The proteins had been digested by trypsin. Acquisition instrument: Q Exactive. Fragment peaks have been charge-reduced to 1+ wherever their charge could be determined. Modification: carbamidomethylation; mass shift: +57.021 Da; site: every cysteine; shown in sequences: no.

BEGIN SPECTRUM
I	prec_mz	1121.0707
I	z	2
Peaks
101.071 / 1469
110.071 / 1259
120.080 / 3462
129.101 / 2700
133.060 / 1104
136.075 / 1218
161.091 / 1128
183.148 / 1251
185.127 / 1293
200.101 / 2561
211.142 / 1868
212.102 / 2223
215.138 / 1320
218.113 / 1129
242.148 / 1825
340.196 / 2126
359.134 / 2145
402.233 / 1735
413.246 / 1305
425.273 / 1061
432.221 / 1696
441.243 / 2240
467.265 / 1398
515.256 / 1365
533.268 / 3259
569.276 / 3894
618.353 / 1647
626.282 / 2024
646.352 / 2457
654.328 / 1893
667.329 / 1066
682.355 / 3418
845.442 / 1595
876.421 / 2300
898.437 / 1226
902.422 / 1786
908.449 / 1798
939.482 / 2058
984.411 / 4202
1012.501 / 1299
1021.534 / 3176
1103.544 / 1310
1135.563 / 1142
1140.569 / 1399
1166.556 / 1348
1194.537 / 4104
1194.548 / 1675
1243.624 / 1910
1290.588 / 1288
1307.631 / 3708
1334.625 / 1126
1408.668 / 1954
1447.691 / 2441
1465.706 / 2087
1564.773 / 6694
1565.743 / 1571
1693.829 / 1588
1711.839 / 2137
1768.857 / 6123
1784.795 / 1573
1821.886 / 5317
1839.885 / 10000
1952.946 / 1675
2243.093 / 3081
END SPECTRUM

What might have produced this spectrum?
GDNPNKPM[Oxidation]NPLITGVFGAIAGAA (99%)

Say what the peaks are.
{"immonium F": 120.080, "y2": 161.091, "int PL-CO": 183.148, "int AI": 185.127, "y3-H2O": 200.101, "int PL": 211.142, "int NP": 212.102, "int IT": 215.138, "y3": 218.113, "int GAI": 242.148, "int PNK": 340.196, "int PM[Oxidation]N": 359.134, "y5": 402.233, "int PLIT": 425.273, "int PM[Oxidation]NPL": 569.276, "b6": 626.282, "b12++": 654.328, "int PM[Oxidation]NPLI": 682.355, "b17-NH3++": 876.421, "b9": 984.411, "b20++": 1012.501, "a11": 1166.556, "b11": 1194.548, "b12-CH4SO": 1243.624, "b12-NH3": 1290.588, "b12": 1307.631, "b13": 1408.668, "b14-H2O": 1447.691, "b14": 1465.706, "b15": 1564.773, "b16-H2O": 1693.829, "b16": 1711.839, "b17": 1768.857, "b18-H2O": 1821.886, "b18": 1839.885, "b19": 1952.946}